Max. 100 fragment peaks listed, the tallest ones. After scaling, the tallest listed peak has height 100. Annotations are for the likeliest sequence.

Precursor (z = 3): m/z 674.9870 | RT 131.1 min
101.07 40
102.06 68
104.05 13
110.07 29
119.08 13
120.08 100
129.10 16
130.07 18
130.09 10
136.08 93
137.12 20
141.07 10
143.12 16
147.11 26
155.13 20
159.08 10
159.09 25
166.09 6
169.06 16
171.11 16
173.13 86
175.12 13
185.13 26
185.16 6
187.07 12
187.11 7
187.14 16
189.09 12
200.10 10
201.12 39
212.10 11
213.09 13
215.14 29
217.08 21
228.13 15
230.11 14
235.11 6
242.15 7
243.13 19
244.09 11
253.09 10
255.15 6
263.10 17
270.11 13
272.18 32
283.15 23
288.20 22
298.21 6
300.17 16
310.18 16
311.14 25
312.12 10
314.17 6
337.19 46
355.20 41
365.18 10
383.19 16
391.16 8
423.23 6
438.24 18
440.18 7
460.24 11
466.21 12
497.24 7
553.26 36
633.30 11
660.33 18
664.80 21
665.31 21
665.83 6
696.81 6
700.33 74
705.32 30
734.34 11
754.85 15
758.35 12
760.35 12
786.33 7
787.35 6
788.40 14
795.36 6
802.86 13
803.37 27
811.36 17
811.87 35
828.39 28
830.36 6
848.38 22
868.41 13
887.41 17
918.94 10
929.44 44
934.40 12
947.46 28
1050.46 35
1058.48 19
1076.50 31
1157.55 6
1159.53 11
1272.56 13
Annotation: imm. Q = 101.07, a1 = 102.06, imm. H = 110.07, imm. F = 120.08, y1-H2O = 129.10, y1-NH3 = 130.09, imm. Y = 136.08, y1 = 147.11, a2 = 159.08, b2-H2O = 169.06, b2 = 187.07, int. TI-CO = 187.14, int. TQ-H2O = 212.10, int. TI = 215.14, int. IN = 228.13, int. TQ = 230.11, int. FN[+0.9840]-CO = 235.11, int. N[+0.9840]Q = 244.09, int. HD = 253.09, int. FN[+0.9840] = 263.10, b3-H2O = 270.11, y2 = 310.18, b4-H2O = 383.19, int. QFN[+0.9840] = 391.16, y3 = 438.24, int. NVHD = 466.21, b5-H2O = 497.24, y4 = 553.26, y11-NH3 2+ = 696.81, y5 = 700.33, y11 2+ = 705.32, b7-NH3 = 734.34, y12 2+ = 754.85, y13-H2O 2+ = 802.86, y13-NH3 2+ = 803.37, y6-NH3 = 811.36, y13 2+ = 811.87, y6 = 828.39, b8-H2O = 848.38, y14 2+ = 868.41, y15 2+ = 918.94, y7 = 929.44, y16 2+ = 947.46, y8 = 1058.48, b10-H2O = 1076.50, y9 = 1157.55, y10 = 1272.56
Assignment: EGTINVHDVETQFN[+0.9840]QYK
Probability: 95%
Could also be: none found
Chemical formula: C88H131N23O32 | Precursor neutral mass: 2021.939 Da

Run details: Origin (species): Homo sapiens. Recorded for this sample: material: breast tumour tissue (FFPE) spiked with super-SILAC mix. Proteolysis was carried out with trypsin. Fragmentation = HCD.